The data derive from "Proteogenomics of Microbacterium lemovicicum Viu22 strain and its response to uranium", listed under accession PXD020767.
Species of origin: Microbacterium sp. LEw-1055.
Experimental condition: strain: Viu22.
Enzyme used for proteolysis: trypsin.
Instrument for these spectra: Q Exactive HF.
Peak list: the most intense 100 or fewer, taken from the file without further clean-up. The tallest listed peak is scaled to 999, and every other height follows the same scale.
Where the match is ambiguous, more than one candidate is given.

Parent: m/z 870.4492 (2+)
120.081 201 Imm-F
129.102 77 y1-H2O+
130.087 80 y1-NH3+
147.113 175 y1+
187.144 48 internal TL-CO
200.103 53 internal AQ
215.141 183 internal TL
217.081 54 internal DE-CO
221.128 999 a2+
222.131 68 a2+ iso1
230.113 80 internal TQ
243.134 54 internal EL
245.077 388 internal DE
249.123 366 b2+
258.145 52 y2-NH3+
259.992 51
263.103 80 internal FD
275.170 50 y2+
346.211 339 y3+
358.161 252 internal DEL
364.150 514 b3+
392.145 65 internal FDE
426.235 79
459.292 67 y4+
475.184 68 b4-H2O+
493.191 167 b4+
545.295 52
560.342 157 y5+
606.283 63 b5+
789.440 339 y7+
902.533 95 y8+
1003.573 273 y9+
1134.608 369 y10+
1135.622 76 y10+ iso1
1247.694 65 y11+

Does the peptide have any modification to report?
Negative.

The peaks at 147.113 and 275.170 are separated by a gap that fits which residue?
With a residue mass of 128.059, glutamine (Q) matches the gap of 128.057.

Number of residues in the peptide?
The peptide is 15 residues long.

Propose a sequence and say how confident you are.
TFDELMTLTQTIAQK, high, 99%

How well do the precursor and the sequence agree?
Calculated m/z 870.4478 implies an error of +1.6 ppm.

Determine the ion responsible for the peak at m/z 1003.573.
The peak at m/z 1003.573 is y9+: the last 9 residues (TLTQTIAQK), charge 1+.

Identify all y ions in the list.
y1, y2, y3, y4, y5, y7, y8, y9, y10 and y11.

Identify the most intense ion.
The ion a2+ gives the peak at m/z 221.128; it corresponds to the first 2 residues (TF), charge 1+, minus CO.